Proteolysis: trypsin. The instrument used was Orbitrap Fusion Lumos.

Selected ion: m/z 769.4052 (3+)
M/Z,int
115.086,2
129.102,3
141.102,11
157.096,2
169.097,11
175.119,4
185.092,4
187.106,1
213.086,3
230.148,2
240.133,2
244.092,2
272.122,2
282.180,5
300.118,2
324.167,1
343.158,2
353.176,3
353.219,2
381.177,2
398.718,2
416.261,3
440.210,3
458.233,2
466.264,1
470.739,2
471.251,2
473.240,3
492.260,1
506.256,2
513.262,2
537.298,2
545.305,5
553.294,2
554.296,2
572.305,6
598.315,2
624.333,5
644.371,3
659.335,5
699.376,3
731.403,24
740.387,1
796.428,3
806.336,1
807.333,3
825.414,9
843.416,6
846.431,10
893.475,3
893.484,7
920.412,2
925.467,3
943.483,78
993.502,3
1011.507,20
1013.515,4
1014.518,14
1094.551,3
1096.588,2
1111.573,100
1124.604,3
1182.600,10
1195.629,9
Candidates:
  TKQDVSPSPALAPAPDSVEQLR: 99%
Chemical formula: C99H164N28O35
Calculated monoisotopic mass: 2305.1914 Da
Error: +1.0 ppm
Explained intensity: 87%
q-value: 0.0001
Precursor neutral mass: 2305.194 Da
Matched peaks:
mz,ion
141.102,PA-CO internal
157.096,SP-CO internal
169.097,PA internal
175.119,y1
185.092,SP internal
187.106,VS internal
213.086,PD internal
230.148,b2
240.133,APA internal
244.092,QD internal
272.122,SPS internal
282.180,PAL internal
300.118,PDS internal
343.158,QDV internal
353.219,PALA internal
381.177,PAPD internal
416.261,y3
466.264,PSPAL internal
470.739,b9^2+
473.240,b4
506.256,b10^2+
537.298,PSPALA internal
545.305,y4
554.296,b5-H2O
572.305,b5
598.315,b12^2+
644.371,y5
659.335,b6
731.403,y6
825.414,b8-H2O
843.416,b8
846.431,y7
925.467,y8-H2O
943.483,y8
993.502,b10-H2O
1011.507,b10
1014.518,y9
1094.551,y10-NH3
1111.573,y10
1124.604,b11
1182.600,y11
1195.629,b12